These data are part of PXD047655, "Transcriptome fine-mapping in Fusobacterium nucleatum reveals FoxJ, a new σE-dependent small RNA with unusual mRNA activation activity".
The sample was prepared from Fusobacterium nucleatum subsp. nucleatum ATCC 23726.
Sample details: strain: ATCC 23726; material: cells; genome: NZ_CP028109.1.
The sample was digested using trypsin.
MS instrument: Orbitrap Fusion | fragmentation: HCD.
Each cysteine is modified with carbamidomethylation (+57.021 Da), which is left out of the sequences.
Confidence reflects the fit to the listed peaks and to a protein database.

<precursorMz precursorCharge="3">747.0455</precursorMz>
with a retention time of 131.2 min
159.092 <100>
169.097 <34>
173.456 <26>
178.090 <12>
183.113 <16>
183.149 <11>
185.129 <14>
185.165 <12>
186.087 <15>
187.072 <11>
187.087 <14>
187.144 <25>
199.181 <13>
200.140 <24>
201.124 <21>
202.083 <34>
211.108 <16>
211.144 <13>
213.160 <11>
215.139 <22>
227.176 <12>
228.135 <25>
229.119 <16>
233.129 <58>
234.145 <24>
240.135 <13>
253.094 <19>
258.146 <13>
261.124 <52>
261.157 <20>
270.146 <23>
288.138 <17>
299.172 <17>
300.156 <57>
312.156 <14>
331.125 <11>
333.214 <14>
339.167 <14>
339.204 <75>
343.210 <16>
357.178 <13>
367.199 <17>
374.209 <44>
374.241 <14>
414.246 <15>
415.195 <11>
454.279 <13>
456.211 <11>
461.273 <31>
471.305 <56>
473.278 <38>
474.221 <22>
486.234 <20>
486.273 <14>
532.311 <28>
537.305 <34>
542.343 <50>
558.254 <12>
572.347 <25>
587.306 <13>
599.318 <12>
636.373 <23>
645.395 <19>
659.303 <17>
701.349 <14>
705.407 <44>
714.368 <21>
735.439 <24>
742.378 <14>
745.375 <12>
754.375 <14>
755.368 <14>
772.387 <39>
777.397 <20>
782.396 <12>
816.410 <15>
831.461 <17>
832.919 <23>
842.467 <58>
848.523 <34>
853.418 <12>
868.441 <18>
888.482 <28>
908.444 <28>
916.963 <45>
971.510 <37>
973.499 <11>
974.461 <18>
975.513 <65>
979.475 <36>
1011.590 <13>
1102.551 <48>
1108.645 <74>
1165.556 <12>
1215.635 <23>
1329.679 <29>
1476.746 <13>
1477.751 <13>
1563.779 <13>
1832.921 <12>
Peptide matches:
- YPIFQGAMAWVSGGELAGAVSK (99%)
Elemental formula: C103H155N25O29S
Calculated mass: 2238.1143 Da
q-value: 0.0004
Order not shown by the fragments: Y1-P2, F4-A7, G14-E15, G18-A19, S21-K22
Labelled peaks:
* 159.092 = imm(W)
* 202.083 = int. SGG
* 228.135 = int. GAV
* 233.129 = a2
* 234.145 = y2
* 258.146 = y6-17^2
* 261.124 = b2
* 299.172 = int. AGAV
* 300.156 = int. GEL
* 331.125 = int. SGGE
* 333.214 = y3
* 357.178 = int. GGEL
* 374.209 = b3
* 461.273 = y5
* 486.273 = int. PIFQ
* 532.311 = y6
* 645.395 = y7
* 777.397 = b7
* 831.461 = y9
* 888.482 = y10
* 908.444 = b8
* 975.513 = y11
* 979.475 = b9
* 1165.556 = b10